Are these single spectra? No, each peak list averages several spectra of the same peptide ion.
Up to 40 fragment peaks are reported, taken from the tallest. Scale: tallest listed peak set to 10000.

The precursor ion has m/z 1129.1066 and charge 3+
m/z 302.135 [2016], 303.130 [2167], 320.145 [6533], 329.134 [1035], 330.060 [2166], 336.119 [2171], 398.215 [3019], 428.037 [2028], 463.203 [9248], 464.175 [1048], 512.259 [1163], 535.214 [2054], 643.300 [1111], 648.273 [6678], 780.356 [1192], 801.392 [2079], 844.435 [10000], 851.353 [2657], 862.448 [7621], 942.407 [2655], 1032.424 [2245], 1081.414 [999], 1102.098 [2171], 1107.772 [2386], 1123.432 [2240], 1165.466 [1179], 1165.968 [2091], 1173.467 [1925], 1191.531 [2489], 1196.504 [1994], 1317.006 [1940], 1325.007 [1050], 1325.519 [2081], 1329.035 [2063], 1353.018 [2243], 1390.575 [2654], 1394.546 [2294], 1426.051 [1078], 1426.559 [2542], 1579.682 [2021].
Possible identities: {"YGDQAMAGM[+15.9949]DHSQMMGHMGHGNMNHMNHGGK": 0.20, "YGDQAMAGMDHSQMM[+15.9949]GHMGHGNMNHMNHGGK": 0.20, "YGDQAMAGMDHSQM[+15.9949]MGHMGHGNMNHMNHGGK": 0.20, "YGDQAMAGMDHSQMMGHM[+15.9949]GHGNMNHMNHGGK": 0.15}
Explained peaks (top candidate):
m/z 336.119: b3
m/z 398.215: y4
m/z 464.175: b4
m/z 512.259: y5
m/z 535.214: b5
m/z 643.300: y6
m/z 780.356: y7
m/z 1107.772: prec-64^3
m/z 1123.432: prec-17^3
m/z 1165.466: y21^2
m/z 1165.968: y21^2 isotope
m/z 1196.504: y11
m/z 1325.007: y24^2
m/z 1325.519: y24^2 isotope
m/z 1390.575: y13
m/z 1426.051: y26^2
m/z 1426.559: y26^2 isotope

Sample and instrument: The sample originates from Escherichia coli. Ions fragmented via HCD.